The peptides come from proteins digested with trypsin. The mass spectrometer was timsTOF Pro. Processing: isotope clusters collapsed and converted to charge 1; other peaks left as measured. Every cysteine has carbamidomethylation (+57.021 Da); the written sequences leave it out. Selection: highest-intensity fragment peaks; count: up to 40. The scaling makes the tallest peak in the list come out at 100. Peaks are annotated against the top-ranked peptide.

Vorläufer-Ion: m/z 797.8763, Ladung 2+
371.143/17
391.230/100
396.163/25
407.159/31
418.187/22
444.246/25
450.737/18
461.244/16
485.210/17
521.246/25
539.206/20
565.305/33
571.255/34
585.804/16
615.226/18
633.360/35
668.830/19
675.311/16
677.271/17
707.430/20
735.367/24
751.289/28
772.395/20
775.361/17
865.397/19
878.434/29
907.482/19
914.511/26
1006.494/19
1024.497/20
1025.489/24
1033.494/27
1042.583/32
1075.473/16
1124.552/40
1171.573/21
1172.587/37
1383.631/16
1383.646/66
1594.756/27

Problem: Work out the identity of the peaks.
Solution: 391.230 y3+ +PFK | 633.360 y5+ +LE | 1024.497 y8+ +FED | 1171.573 y9+ +F | 1383.646 y11+ +PD | 571.255 b5+ | 1075.473 b9+ | 1006.494 y8-H2O+ | 407.159 b4-NH3+ | 751.289 int(PDFFED)

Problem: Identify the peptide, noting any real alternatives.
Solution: PNPDFFEDLEPFK (99%)

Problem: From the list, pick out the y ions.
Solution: y3, y5, y8, y9 and y11.

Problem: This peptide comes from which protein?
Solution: Calnexin (Canx, P35564), residues 404 to 416.